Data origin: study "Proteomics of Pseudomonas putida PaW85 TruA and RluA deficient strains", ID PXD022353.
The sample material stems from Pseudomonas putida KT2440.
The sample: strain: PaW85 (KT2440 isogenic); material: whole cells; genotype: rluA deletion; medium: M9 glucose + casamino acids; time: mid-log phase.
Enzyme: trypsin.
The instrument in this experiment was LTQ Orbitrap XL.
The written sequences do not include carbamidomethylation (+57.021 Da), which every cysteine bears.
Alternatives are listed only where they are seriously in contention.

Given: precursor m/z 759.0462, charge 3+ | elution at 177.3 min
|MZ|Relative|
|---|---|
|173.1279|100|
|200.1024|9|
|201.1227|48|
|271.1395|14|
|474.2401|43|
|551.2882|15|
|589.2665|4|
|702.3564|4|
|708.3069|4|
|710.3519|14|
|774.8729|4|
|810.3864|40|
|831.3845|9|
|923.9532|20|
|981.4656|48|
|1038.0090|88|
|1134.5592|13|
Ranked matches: {"TVIDNLAEGRDFIEIDGQNR": "99%"}
Calculated monoisotopic mass: 2274.1240 Da
Matched intensity: 88%
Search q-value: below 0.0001
From protein: ATP-binding protein Uup (uup, Q88L06)
Location: 397-416
Taxon: Pseudomonas putida
Measured neutral mass: 2274.117 Da
Stretches of unproven order: T1-V2, N5-L6, G9-I13, G17-R20
Peak annotations: 173.13 a2; 201.12 b2; 474.24 y4; 589.27 y5; 702.36 y6; 710.35 y12 2+; 774.87 y13 2+; 810.39 y14 2+; 831.38 y7; 923.95 y16 2+; 981.47 y17 2+; 1038.01 y18 2+